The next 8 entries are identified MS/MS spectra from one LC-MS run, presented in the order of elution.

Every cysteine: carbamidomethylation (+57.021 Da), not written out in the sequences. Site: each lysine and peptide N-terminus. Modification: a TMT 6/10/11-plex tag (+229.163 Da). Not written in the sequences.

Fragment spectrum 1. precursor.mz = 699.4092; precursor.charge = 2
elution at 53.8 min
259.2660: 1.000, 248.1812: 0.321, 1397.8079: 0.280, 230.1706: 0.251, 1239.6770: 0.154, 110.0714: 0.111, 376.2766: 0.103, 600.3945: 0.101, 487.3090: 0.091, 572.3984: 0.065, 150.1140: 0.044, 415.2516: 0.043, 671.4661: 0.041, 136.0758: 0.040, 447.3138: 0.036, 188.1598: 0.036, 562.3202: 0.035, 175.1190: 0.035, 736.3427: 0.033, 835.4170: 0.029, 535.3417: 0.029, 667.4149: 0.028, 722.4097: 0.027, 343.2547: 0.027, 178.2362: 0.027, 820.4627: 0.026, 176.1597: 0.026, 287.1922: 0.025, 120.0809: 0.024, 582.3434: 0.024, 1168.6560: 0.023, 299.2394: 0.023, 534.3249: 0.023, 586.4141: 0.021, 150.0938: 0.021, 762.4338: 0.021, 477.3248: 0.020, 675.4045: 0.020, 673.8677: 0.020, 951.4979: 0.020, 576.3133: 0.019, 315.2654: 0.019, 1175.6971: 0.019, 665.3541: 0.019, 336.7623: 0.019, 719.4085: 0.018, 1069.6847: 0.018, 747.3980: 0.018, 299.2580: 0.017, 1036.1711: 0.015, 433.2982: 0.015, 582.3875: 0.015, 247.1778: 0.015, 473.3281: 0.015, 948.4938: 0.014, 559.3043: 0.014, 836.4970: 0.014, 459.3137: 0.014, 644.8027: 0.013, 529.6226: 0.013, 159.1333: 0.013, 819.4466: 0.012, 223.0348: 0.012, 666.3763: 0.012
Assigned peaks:
tag ion: 230.1706
y1: 376.2766
b2: 415.2516
y2: 447.3138
b3: 562.3202
y5: 722.4097
b1: 287.1922
immonium F: 120.0809
a3: 534.3249
b5: 762.4338
b4: 675.4045
Top hit: GQFISGMAK with an M+1 precursor, probability 0.90
Modifications: only the fixed ones | Calculated monoisotopic mass: 1395.7950 Da | Cleavages seen: 7 of 8 | Measured neutral mass: 1396.804 Da (M+1 peak)

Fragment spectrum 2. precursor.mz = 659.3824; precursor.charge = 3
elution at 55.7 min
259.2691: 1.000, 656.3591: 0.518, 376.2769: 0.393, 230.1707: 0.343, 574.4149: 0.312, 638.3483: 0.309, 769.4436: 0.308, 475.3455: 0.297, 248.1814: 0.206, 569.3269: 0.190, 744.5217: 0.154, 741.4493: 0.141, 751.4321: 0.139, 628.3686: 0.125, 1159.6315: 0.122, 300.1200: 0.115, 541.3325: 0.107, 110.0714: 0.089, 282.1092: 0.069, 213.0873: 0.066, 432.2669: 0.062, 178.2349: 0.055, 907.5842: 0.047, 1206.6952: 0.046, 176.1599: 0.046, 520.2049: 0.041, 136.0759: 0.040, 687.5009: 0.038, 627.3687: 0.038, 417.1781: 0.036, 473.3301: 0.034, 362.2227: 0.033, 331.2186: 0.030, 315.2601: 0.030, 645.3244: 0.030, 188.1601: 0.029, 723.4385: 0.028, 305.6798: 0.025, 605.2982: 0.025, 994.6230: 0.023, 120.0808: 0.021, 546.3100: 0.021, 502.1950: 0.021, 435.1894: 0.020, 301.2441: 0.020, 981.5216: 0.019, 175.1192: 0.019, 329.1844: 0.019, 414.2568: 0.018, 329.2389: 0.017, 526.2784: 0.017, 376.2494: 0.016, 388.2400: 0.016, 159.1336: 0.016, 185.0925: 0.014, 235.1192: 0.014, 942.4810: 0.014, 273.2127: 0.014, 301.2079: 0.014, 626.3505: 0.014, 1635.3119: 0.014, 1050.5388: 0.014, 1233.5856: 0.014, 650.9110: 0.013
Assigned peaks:
b4: 656.3591
y1: 376.2769
tag ion: 230.1707
y3: 574.4149
b4-H2O: 638.3483
b5: 769.4436
y2: 475.3455
b3: 569.3269
y5: 744.5217
a5: 741.4493
b5-H2O: 751.4321
internal PDS: 300.1200
a3: 541.3325
immonium H: 110.0714
internal PDS-H2O: 282.1092
internal PD: 213.0873
b2: 432.2669
y6: 907.5842
y9: 1206.6952
internal PDSYG: 520.2049
immonium Y: 136.0759
y4: 687.5009
b1: 331.2186
y7: 994.6230
b7: 981.5216
b2-H2O: 414.2568
internal PD-CO: 185.0925
b8-H2O: 1050.5388
Top hit: TTHSIPDSYGIVVK with an M+1 precursor, probability 0.99
Modifications: only the fixed ones | Calculated monoisotopic mass: 1974.1192 Da | Cleavages seen: 12 of 13 | Measured neutral mass: 1975.125 Da (M+1 peak)

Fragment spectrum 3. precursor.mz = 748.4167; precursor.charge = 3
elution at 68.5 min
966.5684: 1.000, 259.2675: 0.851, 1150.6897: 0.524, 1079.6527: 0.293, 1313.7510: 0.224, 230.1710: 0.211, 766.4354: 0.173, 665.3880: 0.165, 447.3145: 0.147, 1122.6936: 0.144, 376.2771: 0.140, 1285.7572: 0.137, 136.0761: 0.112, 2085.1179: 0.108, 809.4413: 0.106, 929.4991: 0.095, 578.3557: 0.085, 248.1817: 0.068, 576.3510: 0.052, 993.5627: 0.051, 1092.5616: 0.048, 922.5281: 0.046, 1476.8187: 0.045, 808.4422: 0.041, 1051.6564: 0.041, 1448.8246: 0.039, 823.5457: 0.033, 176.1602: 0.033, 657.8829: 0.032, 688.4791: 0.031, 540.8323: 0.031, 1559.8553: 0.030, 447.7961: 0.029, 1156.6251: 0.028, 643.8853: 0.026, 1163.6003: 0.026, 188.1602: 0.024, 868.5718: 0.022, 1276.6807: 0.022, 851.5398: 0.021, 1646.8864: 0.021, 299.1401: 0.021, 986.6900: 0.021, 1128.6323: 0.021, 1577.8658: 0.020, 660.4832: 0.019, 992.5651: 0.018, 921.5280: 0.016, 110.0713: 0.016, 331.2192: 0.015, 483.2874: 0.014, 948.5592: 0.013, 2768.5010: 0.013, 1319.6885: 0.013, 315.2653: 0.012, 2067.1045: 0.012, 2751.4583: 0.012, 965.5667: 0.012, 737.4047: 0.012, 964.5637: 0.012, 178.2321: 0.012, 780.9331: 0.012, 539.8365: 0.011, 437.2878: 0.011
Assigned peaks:
b4: 966.5684
b6: 1150.6897
b5: 1079.6527
b7: 1313.7510
tag ion: 230.1710
y5: 766.4354
y4: 665.3880
y2: 447.3145
a6: 1122.6936
y1: 376.2771
a7: 1285.7572
immonium Y: 136.0761
y6: 929.4991
y3: 578.3557
y7: 1092.5616
b8: 1476.8187
a5: 1051.6564
a8: 1448.8246
a3: 823.5457
b2: 688.4791
b9-H2O: 1559.8553
y8: 1163.6003
y9: 1276.6807
b3: 851.5398
b10-H2O: 1646.8864
b9: 1577.8658
a2: 660.4832
b1: 331.2192
b4-H2O: 948.5592
Top hit: TKYDLAYYTSMAK with an M+1 precursor, probability 0.99
Modifications: only the fixed ones | Calculated monoisotopic mass: 2241.2324 Da | Cleavages seen: 12 of 12 | Measured neutral mass: 2242.228 Da (M+1 peak)

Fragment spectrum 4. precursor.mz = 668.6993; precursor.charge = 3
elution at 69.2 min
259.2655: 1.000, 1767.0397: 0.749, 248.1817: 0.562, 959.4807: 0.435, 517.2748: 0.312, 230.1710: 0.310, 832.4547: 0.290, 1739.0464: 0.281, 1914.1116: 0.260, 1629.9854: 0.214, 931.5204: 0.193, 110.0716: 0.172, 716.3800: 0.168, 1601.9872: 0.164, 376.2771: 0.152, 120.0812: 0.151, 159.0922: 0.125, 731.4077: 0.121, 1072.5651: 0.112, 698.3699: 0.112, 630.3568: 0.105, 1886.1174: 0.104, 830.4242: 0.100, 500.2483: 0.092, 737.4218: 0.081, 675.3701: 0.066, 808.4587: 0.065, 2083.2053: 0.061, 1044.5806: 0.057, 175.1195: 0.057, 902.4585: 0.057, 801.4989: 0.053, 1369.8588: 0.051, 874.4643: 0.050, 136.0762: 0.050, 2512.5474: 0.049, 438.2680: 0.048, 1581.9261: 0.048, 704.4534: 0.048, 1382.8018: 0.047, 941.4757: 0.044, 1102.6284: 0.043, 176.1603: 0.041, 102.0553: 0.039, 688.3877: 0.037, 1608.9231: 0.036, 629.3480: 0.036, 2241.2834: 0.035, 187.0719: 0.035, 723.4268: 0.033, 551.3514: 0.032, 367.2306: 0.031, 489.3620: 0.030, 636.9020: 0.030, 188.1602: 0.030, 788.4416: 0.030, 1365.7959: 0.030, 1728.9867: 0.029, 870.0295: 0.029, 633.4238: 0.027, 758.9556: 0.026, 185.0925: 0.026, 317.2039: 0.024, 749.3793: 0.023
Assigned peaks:
b8: 959.4807
y5: 517.2748
tag ion: 230.1710
y8: 832.4547
y9: 931.5204
b6: 716.3800
immonium W: 159.0922
y7: 731.4077
b9: 1072.5651
b6-H2O: 698.3699
y6: 630.3568
y5-NH3: 500.2483
y1: 175.1195
b7: 902.4585
a7: 874.4643
b8-H2O: 941.4757
a6: 688.3877
b5: 629.3480
b1: 317.2039
Top hit: SGPGTSWGIVTTIPSGTR with an M+1 precursor, probability 0.99
Modifications: only the fixed ones | Calculated monoisotopic mass: 2002.0686 Da | Cleavages seen: 11 of 17 | Measured neutral mass: 2003.076 Da (M+1 peak)

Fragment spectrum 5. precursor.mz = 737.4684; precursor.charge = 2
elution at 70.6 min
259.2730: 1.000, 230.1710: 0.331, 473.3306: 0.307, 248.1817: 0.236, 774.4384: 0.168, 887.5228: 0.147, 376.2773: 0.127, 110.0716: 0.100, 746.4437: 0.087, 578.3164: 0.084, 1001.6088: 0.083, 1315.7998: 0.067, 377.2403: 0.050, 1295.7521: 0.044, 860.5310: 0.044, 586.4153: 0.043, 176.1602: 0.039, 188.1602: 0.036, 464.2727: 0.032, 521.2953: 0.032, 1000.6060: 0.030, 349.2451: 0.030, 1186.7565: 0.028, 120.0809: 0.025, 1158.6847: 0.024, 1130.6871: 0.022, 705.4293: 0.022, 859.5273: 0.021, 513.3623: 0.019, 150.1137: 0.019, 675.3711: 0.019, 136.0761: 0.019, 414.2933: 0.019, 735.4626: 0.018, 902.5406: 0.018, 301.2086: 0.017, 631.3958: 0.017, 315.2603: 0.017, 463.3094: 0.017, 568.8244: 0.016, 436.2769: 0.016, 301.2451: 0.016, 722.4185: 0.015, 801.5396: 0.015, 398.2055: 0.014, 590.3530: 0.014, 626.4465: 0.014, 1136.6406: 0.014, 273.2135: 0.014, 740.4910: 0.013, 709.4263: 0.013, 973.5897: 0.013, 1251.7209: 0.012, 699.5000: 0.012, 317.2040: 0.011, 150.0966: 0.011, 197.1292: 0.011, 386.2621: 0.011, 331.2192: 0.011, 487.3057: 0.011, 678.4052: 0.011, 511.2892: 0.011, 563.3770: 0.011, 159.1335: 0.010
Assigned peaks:
tag ion: 230.1710
y2: 473.3306
b6: 774.4384
b7: 887.5228
y1: 376.2773
a6: 746.4437
b4: 578.3164
b8 isotope: 1001.6088
b1: 377.2403
a7 isotope: 860.5310
y3: 586.4153
b2: 464.2727
b3: 521.2953
b8: 1000.6060
a1: 349.2451
immonium F: 120.0809
a7: 859.5273
b5: 675.3711
a2: 436.2769
y4: 699.5000
Top hit: FSGGPVIIPK with an M+1 precursor, probability 0.99
Modifications: only the fixed ones | Calculated monoisotopic mass: 1471.9168 Da | Cleavages seen: 9 of 9 | Measured neutral mass: 1472.922 Da (M+1 peak)

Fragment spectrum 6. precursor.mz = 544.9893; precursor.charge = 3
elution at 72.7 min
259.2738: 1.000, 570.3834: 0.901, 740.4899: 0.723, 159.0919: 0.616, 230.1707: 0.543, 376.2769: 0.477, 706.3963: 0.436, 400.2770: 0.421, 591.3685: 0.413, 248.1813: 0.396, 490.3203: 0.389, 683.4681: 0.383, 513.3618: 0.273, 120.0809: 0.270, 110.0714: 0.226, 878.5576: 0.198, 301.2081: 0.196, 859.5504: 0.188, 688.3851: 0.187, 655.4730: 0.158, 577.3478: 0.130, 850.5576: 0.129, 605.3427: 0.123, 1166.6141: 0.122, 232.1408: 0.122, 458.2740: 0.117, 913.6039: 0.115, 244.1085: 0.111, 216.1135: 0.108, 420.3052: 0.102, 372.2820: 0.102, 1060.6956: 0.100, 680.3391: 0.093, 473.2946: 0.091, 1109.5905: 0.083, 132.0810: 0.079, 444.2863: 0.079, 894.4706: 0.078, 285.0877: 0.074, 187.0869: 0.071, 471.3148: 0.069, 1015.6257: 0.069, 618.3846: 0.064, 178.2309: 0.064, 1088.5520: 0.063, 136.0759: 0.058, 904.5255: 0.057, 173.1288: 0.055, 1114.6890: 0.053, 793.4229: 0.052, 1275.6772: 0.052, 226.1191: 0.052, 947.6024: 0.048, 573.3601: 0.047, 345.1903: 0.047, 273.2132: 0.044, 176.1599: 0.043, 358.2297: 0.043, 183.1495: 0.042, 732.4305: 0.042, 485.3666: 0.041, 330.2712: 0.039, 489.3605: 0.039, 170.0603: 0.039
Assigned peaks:
b4: 570.3834
b6: 740.4899
immonium W: 159.0919
tag ion: 230.1707
y1: 376.2769
y4: 706.3963
b2: 400.2770
y3: 591.3685
y2: 490.3203
b5: 683.4681
b3: 513.3618
b1: 301.2081
y4-H2O: 688.3851
a5: 655.4730
internal GW: 244.1085
internal GW-CO: 216.1135
a2: 372.2820
y2-NH3: 473.2946
y3-H2O: 573.3601
y4-NH3(2+): 345.1903
a1: 273.2132
a3: 485.3666
Top hit: AVIGLGWDTNK with an M+1 precursor, probability 0.99
Modifications: only the fixed ones | Calculated monoisotopic mass: 1630.9448 Da | Cleavages seen: 10 of 10 | Measured neutral mass: 1631.946 Da (M+1 peak)

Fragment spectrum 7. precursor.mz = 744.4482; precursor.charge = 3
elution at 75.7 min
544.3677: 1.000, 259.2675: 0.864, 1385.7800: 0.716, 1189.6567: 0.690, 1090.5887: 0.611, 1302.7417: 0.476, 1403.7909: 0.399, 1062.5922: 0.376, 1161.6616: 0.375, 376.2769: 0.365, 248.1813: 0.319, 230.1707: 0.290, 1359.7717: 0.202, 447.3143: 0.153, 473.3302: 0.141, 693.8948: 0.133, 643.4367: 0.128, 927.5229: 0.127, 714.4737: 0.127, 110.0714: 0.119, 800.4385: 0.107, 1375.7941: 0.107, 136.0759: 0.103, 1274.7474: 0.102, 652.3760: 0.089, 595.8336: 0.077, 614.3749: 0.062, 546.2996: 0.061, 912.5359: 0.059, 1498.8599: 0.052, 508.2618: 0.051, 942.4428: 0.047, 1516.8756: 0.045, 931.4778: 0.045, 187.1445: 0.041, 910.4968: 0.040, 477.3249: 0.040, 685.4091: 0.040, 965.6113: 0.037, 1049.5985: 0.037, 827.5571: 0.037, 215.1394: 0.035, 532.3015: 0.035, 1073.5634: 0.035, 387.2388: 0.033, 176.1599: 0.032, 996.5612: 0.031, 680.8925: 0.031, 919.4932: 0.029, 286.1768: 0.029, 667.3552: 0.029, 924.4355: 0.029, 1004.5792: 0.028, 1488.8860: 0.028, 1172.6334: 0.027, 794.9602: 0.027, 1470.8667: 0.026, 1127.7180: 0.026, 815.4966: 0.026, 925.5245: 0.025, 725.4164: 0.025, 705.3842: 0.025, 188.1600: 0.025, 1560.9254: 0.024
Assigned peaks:
y3: 544.3677
b11-H2O: 1385.7800
b9: 1189.6567
b8: 1090.5887
b10: 1302.7417
b11: 1403.7909
a8: 1062.5922
a9: 1161.6616
y1: 376.2769
tag ion: 230.1707
y2: 447.3143
y4: 643.4367
b7: 927.5229
y5: 714.4737
a11: 1375.7941
immonium Y: 136.0759
a10: 1274.7474
b12-H2O: 1498.8599
b12: 1516.8756
internal LT-CO: 187.1445
b7-NH3: 910.4968
y6: 827.5571
internal LT: 215.1394
b8-NH3: 1073.5634
internal TIA: 286.1768
a12: 1488.8860
b9-NH3: 1172.6334
b4-NH3: 725.4164
Top hit: DRLQAGGYVLTIAVPAK with an M+1 precursor, probability 0.99
Modifications: only the fixed ones | Calculated monoisotopic mass: 2229.3251 Da | Cleavages seen: 10 of 16 | Measured neutral mass: 2230.323 Da (M+1 peak)

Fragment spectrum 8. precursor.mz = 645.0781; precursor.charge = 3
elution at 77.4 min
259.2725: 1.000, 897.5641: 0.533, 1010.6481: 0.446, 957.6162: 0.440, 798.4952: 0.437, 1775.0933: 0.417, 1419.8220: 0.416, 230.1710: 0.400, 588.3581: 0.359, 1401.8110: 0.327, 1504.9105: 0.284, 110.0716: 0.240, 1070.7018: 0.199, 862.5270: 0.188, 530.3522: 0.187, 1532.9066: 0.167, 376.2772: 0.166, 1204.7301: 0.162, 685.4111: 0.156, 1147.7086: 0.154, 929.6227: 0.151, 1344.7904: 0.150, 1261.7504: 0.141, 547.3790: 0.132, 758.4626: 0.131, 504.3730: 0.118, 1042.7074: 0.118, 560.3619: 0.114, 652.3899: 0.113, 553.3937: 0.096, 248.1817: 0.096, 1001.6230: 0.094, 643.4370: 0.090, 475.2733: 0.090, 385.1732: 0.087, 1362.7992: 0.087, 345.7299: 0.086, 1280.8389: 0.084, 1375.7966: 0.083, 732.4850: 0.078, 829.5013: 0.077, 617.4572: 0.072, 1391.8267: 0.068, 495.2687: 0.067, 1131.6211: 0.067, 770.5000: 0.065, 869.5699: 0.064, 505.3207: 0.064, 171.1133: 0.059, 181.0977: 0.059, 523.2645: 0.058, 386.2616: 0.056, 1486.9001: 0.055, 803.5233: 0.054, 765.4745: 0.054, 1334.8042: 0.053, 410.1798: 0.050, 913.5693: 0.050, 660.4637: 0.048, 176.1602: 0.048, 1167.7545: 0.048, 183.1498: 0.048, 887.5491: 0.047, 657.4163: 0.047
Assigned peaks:
b5: 957.6162
tag ion: 230.1710
b6: 1070.7018
y5: 862.5270
y1: 376.2772
a5: 929.6227
a6: 1042.7074
y3: 652.3899
b8: 1280.8389
y2: 505.3207
y4: 765.4745
b7: 1167.7545
Top hit: ALKGELPLFEK with an M+1 precursor, probability 0.85
Modifications: only the fixed ones | Calculated monoisotopic mass: 1931.2064 Da | Cleavages seen: 6 of 10 | Measured neutral mass: 1932.212 Da (M+1 peak)

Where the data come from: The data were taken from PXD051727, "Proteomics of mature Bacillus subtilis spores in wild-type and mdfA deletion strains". Derived from Bacillus subtilis PY79. Conditions of this sample: strain: PY79; material: mature spores; extract: high pH reversed-phase peptide fraction; fraction: 7. Enzyme used for proteolysis: trypsin. The spectra were recorded on Orbitrap Fusion.